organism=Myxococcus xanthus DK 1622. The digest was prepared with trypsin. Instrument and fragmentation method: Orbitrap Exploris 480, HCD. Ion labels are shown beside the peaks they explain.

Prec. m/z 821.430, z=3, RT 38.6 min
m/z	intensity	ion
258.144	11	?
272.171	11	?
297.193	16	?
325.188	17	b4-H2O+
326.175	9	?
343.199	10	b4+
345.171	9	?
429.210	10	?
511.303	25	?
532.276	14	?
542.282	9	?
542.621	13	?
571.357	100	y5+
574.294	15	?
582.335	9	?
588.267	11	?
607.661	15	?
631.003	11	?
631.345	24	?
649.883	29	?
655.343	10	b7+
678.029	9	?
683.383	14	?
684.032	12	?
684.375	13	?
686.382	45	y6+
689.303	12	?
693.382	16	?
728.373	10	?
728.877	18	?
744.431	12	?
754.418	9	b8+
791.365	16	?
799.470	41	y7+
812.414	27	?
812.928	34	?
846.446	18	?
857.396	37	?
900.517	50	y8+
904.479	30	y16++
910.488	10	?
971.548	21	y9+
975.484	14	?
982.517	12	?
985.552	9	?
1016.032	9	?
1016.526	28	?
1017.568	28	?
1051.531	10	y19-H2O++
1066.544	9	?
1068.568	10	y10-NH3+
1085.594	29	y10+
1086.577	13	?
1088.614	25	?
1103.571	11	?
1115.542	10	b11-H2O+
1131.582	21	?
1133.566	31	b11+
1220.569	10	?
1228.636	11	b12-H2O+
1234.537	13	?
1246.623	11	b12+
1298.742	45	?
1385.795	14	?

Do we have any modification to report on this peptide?
Modifications to report: none.

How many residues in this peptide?
Residue count: 23.

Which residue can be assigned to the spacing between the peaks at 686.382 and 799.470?
That is a gap of 113.088, so it matches leucine or isoleucine (L/I) (residue mass 113.084).

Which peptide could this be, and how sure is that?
{"AGTLPSQVTYDLMNATLDPTVVR": "probable, 90%"}

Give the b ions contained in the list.
b4, b7, b8, b11 and b12.

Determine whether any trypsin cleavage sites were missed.
Zero.

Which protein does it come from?
Phosphoribosyltransferase domain-containing protein (MXAN_5071, Q1D298), residues 108 to 130.

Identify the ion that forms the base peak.
The signal at m/z 571.357 is annotated y5+: the last 5 residues (PTVVR), charge 1+.